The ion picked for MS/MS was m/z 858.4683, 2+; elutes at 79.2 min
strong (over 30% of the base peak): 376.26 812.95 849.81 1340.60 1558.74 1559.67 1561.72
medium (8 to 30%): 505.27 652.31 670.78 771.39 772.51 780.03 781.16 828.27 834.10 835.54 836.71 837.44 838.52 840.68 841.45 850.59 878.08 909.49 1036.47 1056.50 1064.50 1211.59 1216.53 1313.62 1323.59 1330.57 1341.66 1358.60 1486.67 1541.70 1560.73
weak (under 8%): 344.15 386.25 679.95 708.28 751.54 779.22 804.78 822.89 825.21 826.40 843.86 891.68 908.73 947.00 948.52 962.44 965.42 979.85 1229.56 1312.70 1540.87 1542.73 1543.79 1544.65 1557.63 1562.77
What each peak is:
ion	m/z
y1	376.26
y2	505.27
y3	652.31
y4	751.54
y6	909.49
y7	1056.50
y8	1216.53
y9	1330.57
b1	386.25
b6	965.42
b7	1064.50
b8	1211.59
b9	1340.60
b9^2+	670.78
y9-NH3	1313.62
b6-NH3	948.52
b9-NH3	1323.59
a7	1036.47
p-H2O^2+	849.81
b9 isotope	1341.66
Best candidate: [+229.1629]-RNC[+57.0215]FASVFEK[+229.1629], 99%
Monoisotopic mass: 1714.9231 Da
Matched intensity: 43%
Bond coverage: 8 of 9
From protein: Actin-related protein 2/3 complex subunit 2 (ARPC2, O15144)
Protein positions: 118-127
Taxon: Homo sapiens
Observed mass: 1714.922 Da
Residues whose order the peaks leave open: A5-S6

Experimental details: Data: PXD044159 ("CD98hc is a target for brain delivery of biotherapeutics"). Species: Homo sapiens. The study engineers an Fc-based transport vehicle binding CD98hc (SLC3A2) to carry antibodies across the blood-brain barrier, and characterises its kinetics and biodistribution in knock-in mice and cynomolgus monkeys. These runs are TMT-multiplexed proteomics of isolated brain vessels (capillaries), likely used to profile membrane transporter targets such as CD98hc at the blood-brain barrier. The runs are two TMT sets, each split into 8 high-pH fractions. The proteins were cleaved with trypsin. Fragmentation was carried out by CID, with Orbitrap Fusion as the instrument. MS2 resolution: low (0.5 m/z tolerance).